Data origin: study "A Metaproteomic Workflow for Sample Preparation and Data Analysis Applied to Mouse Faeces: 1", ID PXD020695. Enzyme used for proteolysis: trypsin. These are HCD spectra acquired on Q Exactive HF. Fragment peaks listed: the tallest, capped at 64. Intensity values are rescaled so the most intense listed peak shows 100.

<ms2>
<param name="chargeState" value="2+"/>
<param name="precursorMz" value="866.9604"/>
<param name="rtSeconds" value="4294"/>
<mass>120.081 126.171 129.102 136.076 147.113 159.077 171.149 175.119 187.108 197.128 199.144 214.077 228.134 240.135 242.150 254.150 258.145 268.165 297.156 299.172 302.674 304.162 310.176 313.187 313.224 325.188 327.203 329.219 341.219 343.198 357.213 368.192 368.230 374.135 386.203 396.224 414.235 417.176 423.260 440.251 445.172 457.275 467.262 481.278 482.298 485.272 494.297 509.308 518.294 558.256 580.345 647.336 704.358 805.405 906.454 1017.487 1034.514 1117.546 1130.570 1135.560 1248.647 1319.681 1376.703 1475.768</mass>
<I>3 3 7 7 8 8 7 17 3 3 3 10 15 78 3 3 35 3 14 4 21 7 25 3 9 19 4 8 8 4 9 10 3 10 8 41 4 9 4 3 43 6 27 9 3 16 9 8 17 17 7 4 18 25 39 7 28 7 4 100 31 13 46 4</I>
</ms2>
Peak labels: y1+ at 175.119, y2+ at 304.162, y4+ at 518.294, y5+ at 647.336, y6+ at 704.358, y7+ at 805.405, y8+ at 906.454, y9+ at 1034.514, y10+ at 1135.560, y11+ at 1248.647, y12+ at 1319.681, y13+ at 1376.703, y14+ at 1475.768, b2+ at 159.077, b3+ at 258.145, b4+ at 357.213, b5+ at 414.235, b6+ at 485.272, y9-NH3+ at 1017.487, y10-H2O+ at 1117.546, b3-H2O+ at 240.135, b5-H2O+ at 396.224, b6-H2O+ at 467.262, b7-H2O+ at 580.345, a4+ at 329.219, a6+ at 457.275, internal-VV-CO at 171.149, internal-SV at 187.108, internal-VV at 199.144, internal-VGA at 228.134, internal-GAI at 242.150, internal-ITQ-H2O at 325.188, internal-VVGA at 327.203, internal-VGAI at 341.219, internal-ITQ at 343.198
Peptide: ASVVGAITQTTGETLER
Probability: 99%
Modified residues: none
Elemental formula: C72H125N21O28
Backbone bonds with an ion: 14 of 16
Precursor neutral mass: 1731.906 Da
Residues whose order the peaks leave open: A1-S2, T14-L15